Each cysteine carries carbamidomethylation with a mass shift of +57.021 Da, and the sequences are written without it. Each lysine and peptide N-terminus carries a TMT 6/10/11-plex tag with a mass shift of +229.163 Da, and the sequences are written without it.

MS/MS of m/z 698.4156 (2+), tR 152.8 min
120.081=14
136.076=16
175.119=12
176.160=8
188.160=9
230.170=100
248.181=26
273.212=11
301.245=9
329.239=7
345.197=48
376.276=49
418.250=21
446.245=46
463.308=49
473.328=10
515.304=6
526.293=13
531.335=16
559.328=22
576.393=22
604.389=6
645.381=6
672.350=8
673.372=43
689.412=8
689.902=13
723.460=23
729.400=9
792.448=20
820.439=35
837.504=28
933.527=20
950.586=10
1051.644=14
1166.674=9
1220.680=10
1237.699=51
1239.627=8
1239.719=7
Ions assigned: immonium F at 120.081; intact tag at 230.170; b1 at 345.197; y1 at 376.276; a2 at 418.250; b2 at 446.245; y2 at 463.308; a3 at 531.335; b3 at 559.328; y3 at 576.393; a4 at 645.381; b4 at 673.372; precursor-H2O(2+) at 689.412; precursor-NH3(2+) at 689.902; y4 at 723.460; a5 at 792.448; b5 at 820.439; y5 at 837.504; b6 at 933.527; y6 at 950.586; y7 at 1051.644
Best hit: DTINFLSK 0.99
Modified residues: only the fixed ones
Chemical formula: C58[13C]8H108N12[15N]2O18
Theoretical neutral mass: 1394.8175 Da
Backbone bonds with an ion: 7 of 7
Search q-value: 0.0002
Protein match: Cytochrome P450 3A5 (CYP3A5, P20815)
Position in protein: 244-251
Observed mass: 1394.817 Da

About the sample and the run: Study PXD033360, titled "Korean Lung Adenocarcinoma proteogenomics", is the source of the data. The sample analysed here came from Homo sapiens. Sample conditions: material: lung tissue; clinical group: never-smoker lung adenocarcinoma without EGFR or ALK alteration; extract: tryptic peptides, high-pH reversed-phase fraction, global proteome; fraction: 13. enzyme=trypsin. The fragmentation method was HCD, and the measurements were made on Q Exactive.